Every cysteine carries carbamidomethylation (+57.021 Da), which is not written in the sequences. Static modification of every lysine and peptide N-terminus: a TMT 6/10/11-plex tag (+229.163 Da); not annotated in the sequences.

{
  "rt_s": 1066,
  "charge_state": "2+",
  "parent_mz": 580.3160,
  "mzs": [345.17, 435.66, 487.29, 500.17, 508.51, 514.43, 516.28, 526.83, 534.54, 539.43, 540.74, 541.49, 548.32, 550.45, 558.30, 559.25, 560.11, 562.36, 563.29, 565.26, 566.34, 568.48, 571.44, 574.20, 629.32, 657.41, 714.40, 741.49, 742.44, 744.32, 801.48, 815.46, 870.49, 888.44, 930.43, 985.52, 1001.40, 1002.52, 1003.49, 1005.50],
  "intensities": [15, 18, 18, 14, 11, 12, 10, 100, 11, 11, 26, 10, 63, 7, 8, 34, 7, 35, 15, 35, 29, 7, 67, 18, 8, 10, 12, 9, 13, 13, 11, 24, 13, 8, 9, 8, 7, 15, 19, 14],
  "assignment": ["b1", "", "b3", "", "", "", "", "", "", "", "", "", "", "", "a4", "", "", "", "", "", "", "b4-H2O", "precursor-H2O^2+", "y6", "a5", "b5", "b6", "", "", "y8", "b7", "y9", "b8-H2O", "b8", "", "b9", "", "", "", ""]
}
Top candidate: DAAVAGSSPR
Match probability: 0.99
Could also be: -
Elemental formula: C45[13C]4H83N14[15N]O17
Matched intensity: 31%
Backbone bonds with an ion: 9 of 9
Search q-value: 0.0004
Protein match: Phosphatidylinositol polyphosphate 5-phosphatase type IV (INPP5E, Q9NRR6)
Precursor neutral mass: 1158.617 Da
Residues the ladder does not order: none

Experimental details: The biological source of the sample is Homo sapiens. Recorded for this sample: fraction: 5. The proteins had been digested by trypsin. Which instrument and fragmentation? Orbitrap Fusion Lumos and CID. Fragments were measured at unit resolution, so match them within 0.5 m/z.